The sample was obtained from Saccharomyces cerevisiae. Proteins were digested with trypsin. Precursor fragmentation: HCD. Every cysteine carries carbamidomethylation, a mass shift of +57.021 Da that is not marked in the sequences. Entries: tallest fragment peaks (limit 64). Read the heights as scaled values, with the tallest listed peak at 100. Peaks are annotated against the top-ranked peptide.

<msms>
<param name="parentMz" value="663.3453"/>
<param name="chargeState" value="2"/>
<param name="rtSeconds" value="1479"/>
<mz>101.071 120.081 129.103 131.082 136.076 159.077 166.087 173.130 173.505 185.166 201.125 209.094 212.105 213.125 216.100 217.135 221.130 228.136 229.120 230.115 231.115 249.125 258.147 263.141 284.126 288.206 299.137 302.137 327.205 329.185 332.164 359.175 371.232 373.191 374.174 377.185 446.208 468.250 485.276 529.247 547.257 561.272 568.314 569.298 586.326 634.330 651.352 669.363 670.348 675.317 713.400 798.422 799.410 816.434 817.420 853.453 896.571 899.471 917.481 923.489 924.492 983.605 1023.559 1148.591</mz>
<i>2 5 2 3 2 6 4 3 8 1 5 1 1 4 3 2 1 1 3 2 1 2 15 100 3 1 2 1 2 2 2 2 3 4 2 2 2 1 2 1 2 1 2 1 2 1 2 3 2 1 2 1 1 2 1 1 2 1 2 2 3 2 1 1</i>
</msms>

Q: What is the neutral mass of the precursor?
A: 1324.676 Da. Working: subtract the proton mass 1.00728 from the m/z, then multiply by 2.

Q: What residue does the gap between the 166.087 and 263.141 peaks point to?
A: Subtraction gives 97.054, which matches the residue mass of proline (P) (97.053).

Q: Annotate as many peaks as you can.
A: 166.087 y1 +F; 263.141 y2 +P; 159.077 b2 +SA; 258.147 b3 +V; 371.232 b4 +L; 485.276 b5 +N; 586.326 b6 +T; 373.191 y3-H2O; 374.174 y3-NH3; 468.250 b5-NH3; 568.314 b6-H2O; 569.298 b6-NH3; 669.363 b7-H2O; 670.348 b7-NH3; 816.434 b8-H2O; 817.420 b8-NH3; 917.481 b9-H2O; 131.082 a2; 212.105 internal TQ-H2O; 216.100 internal NT; 221.130 internal TF-CO; 228.136 internal LN; 230.115 internal TQ; 231.115 internal TF-H2O; 249.125 internal TF; 327.205 internal VLN; 329.185 internal LNT; 359.175 internal FTQ-H2O; 377.185 internal FTQ; 101.071 immonium Q; 120.081 immonium F

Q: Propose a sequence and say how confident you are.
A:
1. SAVLNTTFTQPF	0.99

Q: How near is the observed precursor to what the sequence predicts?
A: The mass error is +7.3 ppm, as the calculated m/z is 663.3404.

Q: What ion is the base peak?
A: What appears at m/z 263.141 is y2, namely the last 2 residues (PF), charge 1+.